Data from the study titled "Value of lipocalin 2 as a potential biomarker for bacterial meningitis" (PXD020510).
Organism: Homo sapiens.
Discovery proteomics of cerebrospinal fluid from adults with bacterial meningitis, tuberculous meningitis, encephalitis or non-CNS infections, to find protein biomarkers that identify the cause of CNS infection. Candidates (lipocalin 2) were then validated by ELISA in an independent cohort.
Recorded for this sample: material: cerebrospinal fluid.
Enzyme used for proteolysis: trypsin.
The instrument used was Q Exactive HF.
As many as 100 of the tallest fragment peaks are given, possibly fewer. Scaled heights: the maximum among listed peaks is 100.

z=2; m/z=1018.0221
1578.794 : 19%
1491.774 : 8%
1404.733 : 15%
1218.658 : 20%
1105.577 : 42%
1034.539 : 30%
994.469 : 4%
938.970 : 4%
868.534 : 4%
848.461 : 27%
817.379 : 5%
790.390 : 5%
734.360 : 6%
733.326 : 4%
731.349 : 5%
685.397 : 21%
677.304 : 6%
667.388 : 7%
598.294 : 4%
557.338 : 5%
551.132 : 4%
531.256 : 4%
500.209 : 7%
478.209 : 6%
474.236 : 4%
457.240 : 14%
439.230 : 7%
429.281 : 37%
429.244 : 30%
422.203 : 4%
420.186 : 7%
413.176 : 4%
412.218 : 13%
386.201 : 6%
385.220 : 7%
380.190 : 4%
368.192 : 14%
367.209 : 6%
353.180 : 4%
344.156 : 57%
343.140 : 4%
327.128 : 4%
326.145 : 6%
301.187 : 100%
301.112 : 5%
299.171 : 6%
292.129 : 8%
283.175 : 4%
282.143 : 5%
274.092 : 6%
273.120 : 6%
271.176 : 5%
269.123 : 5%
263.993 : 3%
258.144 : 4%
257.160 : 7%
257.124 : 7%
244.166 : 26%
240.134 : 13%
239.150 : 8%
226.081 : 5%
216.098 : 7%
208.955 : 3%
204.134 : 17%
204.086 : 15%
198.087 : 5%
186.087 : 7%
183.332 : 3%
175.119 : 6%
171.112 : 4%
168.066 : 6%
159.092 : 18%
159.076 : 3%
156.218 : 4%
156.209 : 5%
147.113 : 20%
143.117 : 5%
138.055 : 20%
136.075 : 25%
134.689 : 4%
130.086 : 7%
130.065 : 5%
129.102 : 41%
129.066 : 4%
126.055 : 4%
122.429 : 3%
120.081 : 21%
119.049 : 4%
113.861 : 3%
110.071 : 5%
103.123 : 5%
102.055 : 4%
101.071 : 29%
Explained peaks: 147.113 y1 +K, 204.134 y2 +G, 301.187 y3 +P, 429.281 y4 +K, 557.338 y5 +Q, 685.397 y6 +Q, 848.461 y7 +Y, 1034.539 y8 +W, 1105.577 y9 +A, 1218.658 y10 +L, 1404.733 y11 +W, 1491.774 y12 +S, 1578.794 y13 +S, 159.076 b2 +AS, 344.156 b4 +QG, 457.240 b5 +I, 817.379 b8 +SSW, 129.102 y1-H2O, 130.086 y1-NH3, 283.175 y3-H2O, 269.123 b3-H2O, 326.145 b4-H2O, 327.128 b4-NH3, 439.230 b5-H2O, 429.244 a5, 143.117 internal GI-CO, 171.112 internal GI, 186.087 internal QG, 198.087 internal SQ-H2O, 216.098 internal SQ, 240.134 internal GIS-H2O, 257.124 internal QQ, 257.160 internal QK, 258.144 internal GIS, 273.120 internal SQG, 292.129 internal YQ, 299.171 internal QGI, 385.220 internal QQK, 386.201 internal SQGI, 420.186 internal YQQ, 474.236 internal ISSW, 478.209 internal WYQ, 101.071 imm Q, 136.075 imm Y, 159.092 imm W
Putative peptide: ASQGISSWLAWYQQKPGK
Match confidence: secure
Chemical formula: C94H139N25O26 | Calculated monoisotopic mass: 2034.0323 Da | Precursor mass error: -1.3 ppm | Share of listed intensity explained: 70% | Bonds covered: 15 of 17 | Observed mass: 2034.030 Da